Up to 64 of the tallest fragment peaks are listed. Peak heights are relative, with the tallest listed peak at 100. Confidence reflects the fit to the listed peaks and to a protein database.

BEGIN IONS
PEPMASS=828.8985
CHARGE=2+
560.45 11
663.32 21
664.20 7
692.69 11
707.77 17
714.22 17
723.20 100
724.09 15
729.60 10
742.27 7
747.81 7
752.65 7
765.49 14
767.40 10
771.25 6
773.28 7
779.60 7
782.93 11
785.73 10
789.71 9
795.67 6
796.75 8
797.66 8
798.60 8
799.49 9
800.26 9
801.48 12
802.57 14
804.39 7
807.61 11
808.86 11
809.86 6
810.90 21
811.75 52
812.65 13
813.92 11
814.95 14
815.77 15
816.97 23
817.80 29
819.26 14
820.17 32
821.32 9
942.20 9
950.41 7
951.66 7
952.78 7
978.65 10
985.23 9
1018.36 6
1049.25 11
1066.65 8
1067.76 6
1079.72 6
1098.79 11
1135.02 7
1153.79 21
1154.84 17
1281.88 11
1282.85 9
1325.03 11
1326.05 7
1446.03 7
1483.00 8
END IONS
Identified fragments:
560.45	y(6)+
707.77	y(7)+ +F
951.66	y(9)+ +DE
1066.65	y(10)+ +D
1153.79	y(11)+ +S
1281.88	y(13)+ +GA
723.20	y(14)++ +Y
1483.00	b(15)+
1079.72	b(10)-H2O+
820.17	precursor-H2O++
1067.76	y(10)+ isotope
1282.85	y(13)+ isotope
Proposed sequence: LVYGASDDEFGSGIAR
Chance of being right: 0.99
Share of listed intensity explained: 28%
Bonds covered: 8 of 15
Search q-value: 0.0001
Neutral mass: 1655.782 Da

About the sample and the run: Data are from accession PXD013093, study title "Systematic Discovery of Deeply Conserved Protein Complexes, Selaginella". The sample was sourced from Selaginella moellendorffii. The sample: run type: fraction series; material: green tissue; extract: native protein extract, size exclusion chromatography; fraction: SEC fraction 20. Protease for the digest: trypsin. Instrument | Orbitrap Fusion Lumos. Expect fragment mass errors of up to 0.5 m/z.